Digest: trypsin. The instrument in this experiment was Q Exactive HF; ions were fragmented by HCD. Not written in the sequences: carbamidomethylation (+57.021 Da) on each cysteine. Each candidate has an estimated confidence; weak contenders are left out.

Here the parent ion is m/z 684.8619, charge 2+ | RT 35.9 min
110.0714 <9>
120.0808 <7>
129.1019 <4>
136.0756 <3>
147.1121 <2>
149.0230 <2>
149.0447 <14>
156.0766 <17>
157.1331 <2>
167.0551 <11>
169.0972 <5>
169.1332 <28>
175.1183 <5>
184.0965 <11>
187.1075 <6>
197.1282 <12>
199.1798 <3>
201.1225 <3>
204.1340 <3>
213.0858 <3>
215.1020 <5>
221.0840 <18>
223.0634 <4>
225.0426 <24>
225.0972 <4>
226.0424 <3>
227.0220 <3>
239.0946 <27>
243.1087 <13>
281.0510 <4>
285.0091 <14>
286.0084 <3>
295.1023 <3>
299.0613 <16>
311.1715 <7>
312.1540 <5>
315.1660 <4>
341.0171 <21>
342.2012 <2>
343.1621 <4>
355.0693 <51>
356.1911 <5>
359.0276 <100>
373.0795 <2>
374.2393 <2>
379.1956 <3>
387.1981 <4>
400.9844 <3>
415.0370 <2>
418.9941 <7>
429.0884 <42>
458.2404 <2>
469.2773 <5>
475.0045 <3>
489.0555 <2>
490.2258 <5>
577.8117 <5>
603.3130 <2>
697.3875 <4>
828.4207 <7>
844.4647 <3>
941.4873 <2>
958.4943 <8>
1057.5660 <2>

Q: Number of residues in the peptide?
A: The peptide is 11 residues long.

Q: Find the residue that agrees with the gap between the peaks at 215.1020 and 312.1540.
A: Measured gap 97.0520 versus residue mass 97.0528: a match to proline (P).

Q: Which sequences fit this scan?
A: {"VDPVNFK(succ)LLSH": "90%"}

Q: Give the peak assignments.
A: 110.07: immonium H; 120.08: immonium F; 156.08: y1+; 187.11: a2+; 215.10: b2+; 225.10: y2-H2O+; 243.11: y2+; 312.15: b3+; 356.19: y3+; 469.28: y4+; 577.81: y9++; 697.39: y5+; 844.46: y6+; 958.49: y7+; 1057.57: y8+

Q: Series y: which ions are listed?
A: y1, y2, y3, y4, y5, y6, y7, y8 and y9.

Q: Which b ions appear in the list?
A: b2 and b3.